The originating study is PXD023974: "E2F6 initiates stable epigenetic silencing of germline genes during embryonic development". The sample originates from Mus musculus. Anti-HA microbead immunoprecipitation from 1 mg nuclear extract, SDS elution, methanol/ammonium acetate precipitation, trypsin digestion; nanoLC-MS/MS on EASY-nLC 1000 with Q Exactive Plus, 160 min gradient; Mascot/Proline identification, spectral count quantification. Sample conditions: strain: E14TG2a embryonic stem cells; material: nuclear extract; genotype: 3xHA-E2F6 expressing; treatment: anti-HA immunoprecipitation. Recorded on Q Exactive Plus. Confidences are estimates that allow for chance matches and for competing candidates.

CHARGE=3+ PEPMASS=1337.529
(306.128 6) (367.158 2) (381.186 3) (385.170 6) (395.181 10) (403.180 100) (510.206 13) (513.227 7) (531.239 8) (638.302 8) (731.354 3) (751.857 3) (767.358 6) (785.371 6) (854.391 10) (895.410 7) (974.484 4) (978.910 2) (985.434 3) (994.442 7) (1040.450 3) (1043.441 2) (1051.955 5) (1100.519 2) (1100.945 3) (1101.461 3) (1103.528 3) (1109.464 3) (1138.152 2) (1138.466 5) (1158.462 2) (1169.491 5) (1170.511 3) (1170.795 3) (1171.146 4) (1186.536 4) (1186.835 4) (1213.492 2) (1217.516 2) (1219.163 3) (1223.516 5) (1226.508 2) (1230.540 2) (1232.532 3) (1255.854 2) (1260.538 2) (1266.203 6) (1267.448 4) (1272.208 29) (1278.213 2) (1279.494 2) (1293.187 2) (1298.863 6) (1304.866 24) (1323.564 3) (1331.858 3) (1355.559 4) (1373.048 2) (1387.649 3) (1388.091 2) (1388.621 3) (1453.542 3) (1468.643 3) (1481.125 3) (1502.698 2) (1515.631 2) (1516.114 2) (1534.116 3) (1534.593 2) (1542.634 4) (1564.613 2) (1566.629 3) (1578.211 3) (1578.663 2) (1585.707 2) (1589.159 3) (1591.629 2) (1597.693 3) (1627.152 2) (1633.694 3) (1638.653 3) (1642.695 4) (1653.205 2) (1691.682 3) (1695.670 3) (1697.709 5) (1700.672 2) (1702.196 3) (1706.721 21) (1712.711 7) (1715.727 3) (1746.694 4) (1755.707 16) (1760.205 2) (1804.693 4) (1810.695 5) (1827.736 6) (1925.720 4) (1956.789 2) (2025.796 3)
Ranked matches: {"WAHDKFS[Phospho]GEEGEIEDDES[Phospho]GTENREEKDSLQPSAE": "90%", "WAHDKFS[Phospho]GEEGEIEDDESGT[Phospho]ENREEKDSLQPSAE": "5%"}
The peaks do not settle the modification site.
Monoisotopic mass: 4009.5688 Da
Protein: Thyroid hormone receptor-associated protein 3 (Thrap3, Q569Z6)
Residues: 918-951
Taxon: Mus musculus
Marked peaks for the first candidate:
  306.128 y3
  381.186 int HDK
  385.170 y4-H2O
  395.181 b3
  403.180 y4
  510.206 b4
  513.227 y5-H2O
  531.239 y5
  638.302 b5
  731.354 y7
  751.857 y13 2+
  767.358 b6-H2O
  785.371 b6
  854.391 b7-H3PO4
  895.410 y16 2+
  974.484 y9
  978.910 y17 2+
  994.442 y18-H3PO4 2+
  1040.450 b9-H3PO4
  1043.441 y18 2+
  1051.955 y19-H3PO4 2+
  1100.945 y19 2+
  1101.461 y19 2+ isotope
  1103.528 y10
  1109.464 y20-H3PO4 2+
  1158.462 y20 2+
  1169.491 b10-H3PO4
  1170.511 b10-H3PO4 isotope
  1226.508 b11-H3PO4
  1230.540 y22-H3PO4 2+
  1267.448 b10
  1304.866 parent-H3PO4 3+
  1323.564 y24-H3PO4 2+
  1331.858 parent-NH3 3+
  1355.559 b12-H3PO4
  1388.091 y25-H3PO4 2+
  1453.542 b12
  1468.643 b13-H3PO4
  1481.125 y27-H3PO4 2+
  1502.698 y13
  1534.116 b26-H3PO4 2+
  1534.593 b26-H3PO4 2+ isotope
  1564.613 y28-H3PO4 2+
  1566.629 b13
  1591.629 b27-H3PO4 2+
  1597.693 b14-H3PO4
  1691.682 b29-H3PO4 2+
  1695.670 b14
  1702.196 y30-H3PO4 2+
  1712.711 b15-H3PO4
  1755.707 b30-H3PO4 2+
  1804.693 b30 2+
  1810.695 b15
  1827.736 b16-H3PO4
  1925.720 b16
  1956.789 y17